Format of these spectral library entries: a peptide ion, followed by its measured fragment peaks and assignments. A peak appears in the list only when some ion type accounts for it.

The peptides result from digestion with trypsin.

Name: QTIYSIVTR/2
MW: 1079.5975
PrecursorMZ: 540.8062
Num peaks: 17
136.076 87 imm(Y)
173.128 12 SI-28 internal
175.119 60 y1
201.123 18 SI internal
202.118 10 a2
212.103 50 b2-18
230.113 15 b2
259.140 16 y2-17
276.166 12 y2
325.186 12 b3-18
375.235 23 y3
488.318 26 y4
531.800 23 parent-18(2+)
575.351 86 y5
738.413 100 y6
851.497 57 y7
952.548 10 y8
How sure: 0.99